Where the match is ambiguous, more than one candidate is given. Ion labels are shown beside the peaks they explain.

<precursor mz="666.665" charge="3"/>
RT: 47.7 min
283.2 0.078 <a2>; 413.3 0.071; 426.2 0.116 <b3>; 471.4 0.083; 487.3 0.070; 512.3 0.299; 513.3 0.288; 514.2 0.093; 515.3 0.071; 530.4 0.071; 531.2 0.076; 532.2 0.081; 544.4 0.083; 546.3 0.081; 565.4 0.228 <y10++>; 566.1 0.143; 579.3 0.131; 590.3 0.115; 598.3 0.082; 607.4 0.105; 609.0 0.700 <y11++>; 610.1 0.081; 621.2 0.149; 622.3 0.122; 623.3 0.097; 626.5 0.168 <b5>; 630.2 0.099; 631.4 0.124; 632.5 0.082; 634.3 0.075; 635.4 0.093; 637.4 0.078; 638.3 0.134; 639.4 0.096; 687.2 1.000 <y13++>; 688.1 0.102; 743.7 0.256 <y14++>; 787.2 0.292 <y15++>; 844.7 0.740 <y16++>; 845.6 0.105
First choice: FYDSLGVSPDASVDEIKR
Assignment confidence: probable, 90%
Elemental formula: C88H136N22O31
Calculated mass: 1996.9742 Da
Bond coverage: 6 of 17

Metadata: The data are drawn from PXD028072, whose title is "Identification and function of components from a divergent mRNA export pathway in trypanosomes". The biological source of the sample is Trypanosoma cruzi Dm28c. Conditions of this sample: strain: Dm28c; genotype: wild type. The digestion used trypsin. Instrument used: LTQ Orbitrap XL ETD. Expect fragment mass errors of up to 0.5 m/z.